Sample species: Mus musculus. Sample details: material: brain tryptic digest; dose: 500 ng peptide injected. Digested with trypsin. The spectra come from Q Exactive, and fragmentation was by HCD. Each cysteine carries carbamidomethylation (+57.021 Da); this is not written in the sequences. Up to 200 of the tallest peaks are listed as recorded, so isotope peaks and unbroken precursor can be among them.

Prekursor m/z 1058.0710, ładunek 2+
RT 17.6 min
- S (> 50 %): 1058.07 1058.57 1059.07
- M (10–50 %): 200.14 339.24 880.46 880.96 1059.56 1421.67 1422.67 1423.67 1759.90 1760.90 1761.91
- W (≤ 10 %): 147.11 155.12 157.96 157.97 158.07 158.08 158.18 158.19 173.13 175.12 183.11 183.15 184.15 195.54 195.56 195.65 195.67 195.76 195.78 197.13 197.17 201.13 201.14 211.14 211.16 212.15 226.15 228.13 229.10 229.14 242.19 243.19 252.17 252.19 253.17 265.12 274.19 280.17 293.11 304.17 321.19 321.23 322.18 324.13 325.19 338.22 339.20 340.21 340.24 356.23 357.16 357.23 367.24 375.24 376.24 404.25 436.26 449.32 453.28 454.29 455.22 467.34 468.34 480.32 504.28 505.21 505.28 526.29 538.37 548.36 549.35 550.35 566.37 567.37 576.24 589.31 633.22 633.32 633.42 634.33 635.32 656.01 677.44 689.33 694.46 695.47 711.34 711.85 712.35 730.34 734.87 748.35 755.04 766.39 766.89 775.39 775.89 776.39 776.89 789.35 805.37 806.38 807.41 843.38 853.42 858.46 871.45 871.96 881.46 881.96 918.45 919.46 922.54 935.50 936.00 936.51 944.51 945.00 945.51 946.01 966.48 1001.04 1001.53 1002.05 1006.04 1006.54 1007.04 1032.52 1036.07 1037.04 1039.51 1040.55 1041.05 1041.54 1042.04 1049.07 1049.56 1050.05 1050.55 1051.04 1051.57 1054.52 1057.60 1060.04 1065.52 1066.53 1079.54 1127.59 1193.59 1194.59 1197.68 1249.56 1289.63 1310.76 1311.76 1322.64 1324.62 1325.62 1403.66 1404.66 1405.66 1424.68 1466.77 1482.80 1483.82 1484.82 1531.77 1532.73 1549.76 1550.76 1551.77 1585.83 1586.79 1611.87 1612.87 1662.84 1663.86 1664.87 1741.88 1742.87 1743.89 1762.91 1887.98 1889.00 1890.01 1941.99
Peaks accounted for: 175.12 = y1, 274.19 = y2, 375.24 = y3, 504.28 = y4, 633.32 = y5, 748.35 = y6, 805.37 = y7, 918.45 = y8, 1065.52 = y9, 1193.59 = y10, 1324.62 = y11, 1421.67 = y12, 711.34 = y12++, 1549.76 = y13, 775.39 = y13++, 1662.84 = y14, 1759.90 = y15, 880.46 = y15++, 1887.98 = y16, 944.51 = y16++, 1001.04 = y17++, 228.13 = b2, 356.23 = b3, 453.28 = b4, 566.37 = b5, 694.46 = b6, 1197.68 = b10, 1310.76 = b11, 1482.80 = b13, 1611.87 = b14, 730.34 = y6-H2O, 1403.66 = y12-H2O, 1404.66 = y12-NH3, 1531.77 = y13-H2O, 1532.73 = y13-NH3, 766.39 = y13-H2O++, 1741.88 = y15-H2O, 1742.87 = y15-NH3, 871.45 = y15-H2O++, 935.50 = y16-H2O++, 936.00 = y16-NH3++, 338.22 = b3-H2O, 339.20 = b3-NH3, 436.26 = b4-NH3, 548.36 = b5-H2O, 549.35 = b5-NH3, 677.44 = b6-NH3, 200.14 = a2, 538.37 = a5, 1049.07 = p-H2O++, 1049.56 = p-NH3++, 1058.07 = p++, 183.15 = int PI-CO, 211.14 = int PI, 226.15 = int KP, 229.10 = int PM, 242.19 = int LK, 339.24 = int LKP, 357.16 = int PMQ, 467.34 = int KPIK, 184.15 = int PI-CO iso1, 201.14 = a2 iso1, 212.15 = int PI iso1, 229.14 = b2 iso1, 243.19 = int LK iso1, 340.21 = b3-NH3 iso1, 340.24 = int LKP iso1, 357.23 = b3 iso1, 376.24 = y3 iso1, 454.29 = b4 iso1, 468.34 = int KPIK iso1, 505.28 = y4 iso1, 567.37 = b5 iso1, 634.33 = y5 iso1, 635.32 = y5 iso2, 711.85 = y12++ iso1, 712.35 = y12++ iso2, 766.89 = y13-H2O++ iso1, 775.89 = y13++ iso1, 776.39 = y13++ iso2, 776.89 = y13++ iso3, 806.38 = y7 iso1, 871.96 = y15-H2O++ iso1, 880.96 = y15++ iso1, 881.46 = y15++ iso2, 881.96 = y15++ iso3, 919.46 = y8 iso1, 945.00 = y16++ iso1, 945.51 = y16++ iso2, 946.01 = y16++ iso3, 1050.05 = p-NH3++ iso1, 1050.55 = p-NH3++ iso2, 1058.57 = p++ iso1, 1059.07 = p++ iso2, 1059.56 = p++ iso3, 1066.53 = y9 iso1, 1194.59 = y10 iso1, 1311.76 = b11 iso1, 1325.62 = y11 iso1, 1405.66 = y12-NH3 iso1, 1422.67 = y12 iso1, 1423.67 = y12 iso2, 1424.68 = y12 iso3, 1483.82 = b13 iso1, 1484.82 = b13 iso2, 1550.76 = y13 iso1, 1551.77 = y13 iso2, 1612.87 = b14 iso1, 1760.90 = y15 iso1, 1761.91 = y15 iso2, 1762.91 = y15 iso3
Sequence: NLKPIKPMQFLGDEETVR 99%
Molecular formula: C94H155N25O28S
Monoisotopic mass: 2114.1194 Da
Precursor mass error: +3.8 ppm
Backbone bonds with an ion: 17 of 17
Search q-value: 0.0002
Protein match: Phosphoglycerate mutase 1 (Pgam1, Q9DBJ1)
Organism: Mus musculus
Observed mass: 2114.127 Da
Order not fixed by the main ion series: none